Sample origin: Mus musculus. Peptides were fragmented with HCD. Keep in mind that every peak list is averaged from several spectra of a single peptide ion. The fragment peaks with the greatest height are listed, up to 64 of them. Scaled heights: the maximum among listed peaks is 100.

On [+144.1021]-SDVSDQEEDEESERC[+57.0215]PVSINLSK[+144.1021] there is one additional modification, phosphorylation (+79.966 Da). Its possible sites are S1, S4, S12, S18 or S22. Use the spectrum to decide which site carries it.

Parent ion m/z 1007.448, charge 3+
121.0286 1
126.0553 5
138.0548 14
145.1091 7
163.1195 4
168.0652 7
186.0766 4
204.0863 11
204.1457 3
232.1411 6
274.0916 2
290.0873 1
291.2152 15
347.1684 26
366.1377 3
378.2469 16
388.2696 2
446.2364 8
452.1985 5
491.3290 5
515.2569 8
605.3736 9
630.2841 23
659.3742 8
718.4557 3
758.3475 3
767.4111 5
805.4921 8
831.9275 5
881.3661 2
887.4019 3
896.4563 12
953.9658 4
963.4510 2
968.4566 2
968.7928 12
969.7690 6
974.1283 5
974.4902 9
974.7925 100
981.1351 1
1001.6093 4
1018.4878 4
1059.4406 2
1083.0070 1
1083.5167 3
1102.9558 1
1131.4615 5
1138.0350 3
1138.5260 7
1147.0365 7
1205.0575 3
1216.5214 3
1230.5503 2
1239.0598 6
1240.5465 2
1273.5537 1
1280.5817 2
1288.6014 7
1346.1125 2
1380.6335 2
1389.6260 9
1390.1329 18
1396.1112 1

The ion evidence from b(1) at 232.1411, b(2) at 347.1684 and b(3) at 446.2364 matches a modified S4 and not a modification on S1. Evidence: y(12)++ at 767.4111, y(14)++ at 896.4563 and y(18)++ at 1147.0365. Fits S4. Does not fit S12. For y(10)++ at 659.3742, y(6) at 805.4921 and y(14)++ at 896.4563, S4 gives a match and placement on S18 gives none. Modification site S4, peptide [+144.1021]-SDVS[+79.9663]DQEEDEESERC[+57.0215]PVSINLSK[+144.1021].

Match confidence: 99%
Matched peaks: whole tag 145.11 | a(1) 204.15 | b(1) 232.14 | y(1) 291.22 | b(2) 347.17 | y(2) 378.25 | b(3) 446.24 | y(3) 491.33 | b(4)-H3PO4 515.26 | y(4) 605.37 | b(5)-H3PO4 630.28 | y(10)++ 659.37 | y(5) 718.46 | b(6)-H3PO4 758.35 | y(12)++ 767.41 | y(6) 805.49 | y(13)++ 831.93 | b(14)-H3PO4++ 881.37 | y(14)++ 896.46 | y(15)++ 953.97 | precursor-H3PO4+++ 974.79 | y(8) 1001.61 | y(16)++ 1018.49 | b(17)-H3PO4++ 1059.44 | y(17)++ 1083.01 | y(17)++ isotope 1083.52 | b(18)-H3PO4++ 1102.96 | b(9)-H3PO4 1131.46 | y(18)-H2O++ 1138.04 | y(18)-NH3++ 1138.53 | y(18)++ 1147.04 | b(20)-H3PO4++ 1216.52 | y(20)-H3PO4++ 1239.06 | y(21)-H3PO4++ 1288.60 | y(22)-H3PO4++ 1346.11